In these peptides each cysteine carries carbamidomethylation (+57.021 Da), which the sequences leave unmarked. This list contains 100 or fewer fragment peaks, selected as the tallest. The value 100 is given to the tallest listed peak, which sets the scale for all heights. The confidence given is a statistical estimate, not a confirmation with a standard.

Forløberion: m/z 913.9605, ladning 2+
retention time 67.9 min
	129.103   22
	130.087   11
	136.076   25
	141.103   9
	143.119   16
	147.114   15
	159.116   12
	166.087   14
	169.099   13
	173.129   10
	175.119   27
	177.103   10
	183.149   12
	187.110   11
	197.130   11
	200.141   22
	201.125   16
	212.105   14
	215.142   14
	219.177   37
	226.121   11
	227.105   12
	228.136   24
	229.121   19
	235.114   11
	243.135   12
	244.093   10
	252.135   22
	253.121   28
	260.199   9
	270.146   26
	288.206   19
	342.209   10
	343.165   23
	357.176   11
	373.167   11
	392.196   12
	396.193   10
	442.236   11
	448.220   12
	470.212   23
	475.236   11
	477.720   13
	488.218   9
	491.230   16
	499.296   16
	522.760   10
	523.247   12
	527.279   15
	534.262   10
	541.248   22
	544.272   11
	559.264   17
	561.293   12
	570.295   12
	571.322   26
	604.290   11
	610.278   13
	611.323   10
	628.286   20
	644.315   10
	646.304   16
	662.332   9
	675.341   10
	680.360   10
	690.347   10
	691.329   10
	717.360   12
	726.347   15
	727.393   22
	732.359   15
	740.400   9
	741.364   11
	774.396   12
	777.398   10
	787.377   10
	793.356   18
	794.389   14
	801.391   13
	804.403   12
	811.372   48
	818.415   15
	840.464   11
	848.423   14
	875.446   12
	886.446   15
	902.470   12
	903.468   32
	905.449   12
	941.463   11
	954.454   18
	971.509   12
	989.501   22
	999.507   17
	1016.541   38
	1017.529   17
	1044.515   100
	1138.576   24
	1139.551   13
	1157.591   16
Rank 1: LEGGVAYNVIPATMSASF
Match confidence: 99%
Also possible: none close
PTMs: none
Bond coverage: 9 of 17
Protein's organism: Homo sapiens
Observed mass: 1825.906 Da
Residues whose order the peaks leave open: L1-E2, V5-A6, P11-A16
Assignments: 136.076 is imm Y | 166.087 is y1 | 215.142 is a2 | 228.136 is GVA internal | 243.135 is b2 | 244.093 is EGG internal | 252.135 is PAT-H2O internal | 253.121 is y2 | 270.146 is PAT internal | 343.165 is EGGV internal | 357.176 is b4 | 448.220 is VAYN internal | 488.218 is PATMS internal | 527.279 is b6 | 690.347 is b7 | 787.377 is b8-NH3 | 793.356 is y8-H2O | 804.403 is b8 | 811.372 is y8 | 886.446 is b9-NH3 | 903.468 is b9 | 905.449 is p-NH3++ | 999.507 is b10-NH3 | 1016.541 is b10

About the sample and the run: The sample was obtained from Homo sapiens. Pediatric focal segmental glomerulosclerosis patients were compared by steroid response to find proteins and pathways linked to steroid resistance. Formalin-fixed paraffin-embedded renal biopsies from steroid-sensitive and steroid-resistant patients were profiled by label-free LC-MS/MS proteomics. Experimental condition: material: kidney biopsy, formalin-fixed paraffin-embedded; clinical group: focal segmental glomerulosclerosis (children). Protease: trypsin. How were the spectra acquired? On Q Exactive HF, using HCD.